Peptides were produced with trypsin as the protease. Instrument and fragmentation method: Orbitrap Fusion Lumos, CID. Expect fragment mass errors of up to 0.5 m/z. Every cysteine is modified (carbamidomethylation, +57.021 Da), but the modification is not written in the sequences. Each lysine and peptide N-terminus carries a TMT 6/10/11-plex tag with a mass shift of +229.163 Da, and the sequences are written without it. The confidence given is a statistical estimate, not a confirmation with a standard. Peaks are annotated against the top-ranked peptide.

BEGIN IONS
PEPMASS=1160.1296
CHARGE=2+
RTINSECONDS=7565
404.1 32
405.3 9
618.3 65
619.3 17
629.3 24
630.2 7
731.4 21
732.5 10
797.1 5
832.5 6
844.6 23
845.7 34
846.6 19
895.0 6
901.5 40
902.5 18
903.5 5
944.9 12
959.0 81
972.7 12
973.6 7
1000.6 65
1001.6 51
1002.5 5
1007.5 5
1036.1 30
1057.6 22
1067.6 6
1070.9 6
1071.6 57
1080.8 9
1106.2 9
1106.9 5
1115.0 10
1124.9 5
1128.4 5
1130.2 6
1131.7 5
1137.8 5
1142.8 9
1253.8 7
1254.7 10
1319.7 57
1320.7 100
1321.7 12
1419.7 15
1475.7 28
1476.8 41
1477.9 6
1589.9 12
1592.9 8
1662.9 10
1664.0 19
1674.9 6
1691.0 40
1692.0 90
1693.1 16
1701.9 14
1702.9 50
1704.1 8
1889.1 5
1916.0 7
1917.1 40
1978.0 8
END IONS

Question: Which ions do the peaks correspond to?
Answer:
- y4, 404.1
- y6 +PQ, 629.3
- y12, 1319.7
- y14 +GV, 1475.7
- y16 +LL, 1701.9
- b3 +LCD, 618.3
- b4 +L, 731.4
- b5 +L, 844.6
- b6 +G, 901.5
- b7 +V, 1000.6
- b9 +PR, 1253.8
- b13, 1691.0
- b15 +PQ, 1916.0
- b15++, 959.0
- b17++ +PG, 1036.1
- a7, 972.7
- y4 13C, 405.3
- b3 13C, 619.3
- y6 13C, 630.2
- b4 13C, 732.5
- b6 13C, 902.5
- b7 13C, 1001.6

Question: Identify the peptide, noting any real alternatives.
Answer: LCDLLGVPRPQLVPQPGAC - firm

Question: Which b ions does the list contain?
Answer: b3, b4, b5, b6, b7, b9, b13, b15 and b17.

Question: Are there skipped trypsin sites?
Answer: There are none.

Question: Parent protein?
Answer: Tubulin-specific chaperone D (TBCD, Q9BTW9), residues 1174 to 1192.

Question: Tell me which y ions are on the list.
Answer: y4, y6, y12, y14 and y16.